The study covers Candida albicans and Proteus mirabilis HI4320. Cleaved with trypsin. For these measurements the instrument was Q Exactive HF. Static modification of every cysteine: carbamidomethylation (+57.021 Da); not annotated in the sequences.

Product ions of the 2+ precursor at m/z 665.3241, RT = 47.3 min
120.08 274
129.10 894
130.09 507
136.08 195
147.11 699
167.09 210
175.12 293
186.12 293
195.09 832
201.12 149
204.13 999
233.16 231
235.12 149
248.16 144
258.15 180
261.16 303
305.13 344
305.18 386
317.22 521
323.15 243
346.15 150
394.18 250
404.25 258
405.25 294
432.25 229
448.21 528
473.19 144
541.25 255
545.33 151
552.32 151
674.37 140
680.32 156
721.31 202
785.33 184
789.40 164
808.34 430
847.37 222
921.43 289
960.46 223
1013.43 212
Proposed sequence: HGQAFN[Deamidated]ELDLGK
Match confidence: 0.99
Modified residues: deamidation on N6; Elemental formula: C58H88N16O20; Precursor mass error: -1.8 ppm; Share of listed intensity explained: 60%; From protein: Macrodomain Ori protein (PMI3296, B4F1T7); Order not fixed by the main ion series: H1-G2
Annotated peaks: F immonium at 120.08, y(1)-H2O at 129.10, y(1)-NH3 at 130.09, y(1) at 147.11, a(2) at 167.09, y(2)-H2O at 186.12, b(2) at 195.09, y(2) at 204.13, b(3)-H2O at 305.13, y(3) at 317.22, b(3) at 323.15, b(4) at 394.18, y(4) at 432.25, internal N[Deamidated]ELD at 473.19, b(5) at 541.25, y(5) at 545.33, y(6) at 674.37, b(7) at 785.33, y(7) at 789.40, b(9) at 1013.43